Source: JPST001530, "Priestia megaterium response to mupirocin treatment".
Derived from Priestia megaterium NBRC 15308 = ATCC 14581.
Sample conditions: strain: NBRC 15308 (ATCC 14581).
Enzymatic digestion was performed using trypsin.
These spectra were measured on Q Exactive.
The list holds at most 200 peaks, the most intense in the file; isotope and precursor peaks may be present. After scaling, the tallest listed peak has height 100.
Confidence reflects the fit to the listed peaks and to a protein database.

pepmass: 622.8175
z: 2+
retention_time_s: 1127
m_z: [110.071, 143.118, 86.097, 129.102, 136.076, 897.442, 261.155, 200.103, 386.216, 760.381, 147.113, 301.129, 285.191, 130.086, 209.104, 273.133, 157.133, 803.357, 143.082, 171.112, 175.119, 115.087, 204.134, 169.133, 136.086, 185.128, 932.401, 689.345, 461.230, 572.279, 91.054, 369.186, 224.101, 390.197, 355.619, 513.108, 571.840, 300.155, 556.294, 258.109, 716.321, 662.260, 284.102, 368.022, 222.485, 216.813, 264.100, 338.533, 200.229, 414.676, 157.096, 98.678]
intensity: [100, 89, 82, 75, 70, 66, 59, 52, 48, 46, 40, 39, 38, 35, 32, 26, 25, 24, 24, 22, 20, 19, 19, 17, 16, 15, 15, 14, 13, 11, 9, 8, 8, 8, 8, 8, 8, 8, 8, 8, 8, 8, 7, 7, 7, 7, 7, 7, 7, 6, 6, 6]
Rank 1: ALYHAEVAEGGK
Est. probability: 99%
Next best: none
Mods: none | Chemical formula: C55H85N15O18 | Theoretical neutral mass: 1243.6197 Da | Mass error: +0.6 ppm | Matched intensity: 68% | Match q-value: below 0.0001 | Protein match: Uncharacterized protein (BG04_308, A0A0B6AD67) | Position in protein: 39-50 | Organism: Priestia megaterium | Observed mass: 1243.620 Da
Interpreted peaks: 86.097 imm L/I, 110.071 imm H, 129.102 y1-H2O, 130.086 y1-NH3, 136.076 imm Y, 143.118 internal-VA-CO, 147.113 y1, 157.133 a2, 171.112 internal-VA, 185.128 b2, 204.134 y2, 209.104 internal-HA, 258.109 internal-AEG, 261.155 y3, 273.133 internal-YH-CO, 300.155 internal-AEV, 301.129 internal-YH, 390.197 y4, 461.230 y5, 556.294 b5, 689.345 y7, 760.381 y8, 897.442 y9